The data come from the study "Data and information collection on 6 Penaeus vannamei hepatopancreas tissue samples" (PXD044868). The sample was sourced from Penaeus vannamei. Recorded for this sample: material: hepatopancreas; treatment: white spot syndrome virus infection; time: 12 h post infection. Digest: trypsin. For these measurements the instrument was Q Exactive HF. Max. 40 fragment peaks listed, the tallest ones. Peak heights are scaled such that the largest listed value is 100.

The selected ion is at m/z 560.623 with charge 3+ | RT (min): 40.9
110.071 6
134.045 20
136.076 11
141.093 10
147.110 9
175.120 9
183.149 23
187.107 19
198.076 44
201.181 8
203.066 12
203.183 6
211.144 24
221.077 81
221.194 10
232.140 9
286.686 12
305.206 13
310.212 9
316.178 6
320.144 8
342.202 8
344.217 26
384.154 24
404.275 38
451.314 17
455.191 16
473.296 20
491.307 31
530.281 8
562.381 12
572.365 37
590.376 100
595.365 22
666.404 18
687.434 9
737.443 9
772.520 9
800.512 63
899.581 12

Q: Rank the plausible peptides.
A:
1. (+304.21)-VSVPIVSDDEC(+57.02)R | confident

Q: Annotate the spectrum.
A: 175.120: y1 | 404.275: b1 | 491.307: b2 | 590.376: b3 | 687.434: b4 | 800.512: b5 | 899.581: b6 | 473.296: b2-H2O | 572.365: b3-H2O | 562.381: a3 | 772.520: a5 | 183.149: PI-CO internal | 187.107: SV internal | 203.066: SD internal | 211.144: PI internal | 310.212: VPI internal